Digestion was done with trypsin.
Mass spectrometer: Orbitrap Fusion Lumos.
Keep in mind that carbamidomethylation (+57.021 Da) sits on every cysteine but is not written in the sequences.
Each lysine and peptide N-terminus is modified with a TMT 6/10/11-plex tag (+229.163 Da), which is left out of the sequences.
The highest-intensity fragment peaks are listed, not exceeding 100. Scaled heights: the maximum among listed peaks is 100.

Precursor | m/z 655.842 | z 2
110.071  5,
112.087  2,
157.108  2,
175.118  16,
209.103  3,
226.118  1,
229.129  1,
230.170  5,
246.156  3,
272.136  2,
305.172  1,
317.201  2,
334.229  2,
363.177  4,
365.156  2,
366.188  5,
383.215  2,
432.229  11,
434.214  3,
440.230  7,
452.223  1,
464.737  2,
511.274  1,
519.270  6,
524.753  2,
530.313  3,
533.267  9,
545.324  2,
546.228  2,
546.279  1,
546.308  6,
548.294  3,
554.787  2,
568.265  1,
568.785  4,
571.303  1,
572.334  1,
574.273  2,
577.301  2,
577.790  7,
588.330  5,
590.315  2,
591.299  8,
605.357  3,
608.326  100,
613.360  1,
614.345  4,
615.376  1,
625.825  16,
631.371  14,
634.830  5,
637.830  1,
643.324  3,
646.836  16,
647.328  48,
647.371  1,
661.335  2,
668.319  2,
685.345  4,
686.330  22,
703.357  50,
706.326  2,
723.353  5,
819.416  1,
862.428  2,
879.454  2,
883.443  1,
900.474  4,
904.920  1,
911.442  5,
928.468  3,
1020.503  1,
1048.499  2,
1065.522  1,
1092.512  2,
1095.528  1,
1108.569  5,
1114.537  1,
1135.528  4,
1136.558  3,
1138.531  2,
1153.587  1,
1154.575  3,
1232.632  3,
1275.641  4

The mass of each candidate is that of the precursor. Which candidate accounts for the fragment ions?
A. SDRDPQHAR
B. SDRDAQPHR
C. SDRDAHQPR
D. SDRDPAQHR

SDRDPQHAR (A).

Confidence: 99%
Peak identities:
y5	608.326
b4	703.357
parent-NH3++	647.328
b4-NH3	686.330
y1	175.118
parent-H2O++	646.836
b2	432.229
b7++	533.267
y5-NH3	591.299
y7++	440.230
y3-NH3	366.188
b6-NH3	911.442
y6	723.353
b3	588.330
a8	1108.569
cleaved tag	230.170
immonium H	110.071
b4-H2O	685.345
a6	900.474
b8++	568.785
int PQH	363.177
int PQHA	434.214
y2	246.156
b6	928.468
b8	1136.558
int HA	209.103
y7	879.454
y3	383.215
b7-NH3	1048.499
immonium R-NH3	112.087
y7-NH3	862.428
b1	317.201
b6++	464.737
y1-H2O	157.108
b7-NH3++	524.753
int DR	272.136
y6-NH3	706.326
b3-NH3	571.303
y4	511.274
b7	1065.522
y2-NH3	229.129
int PQ	226.118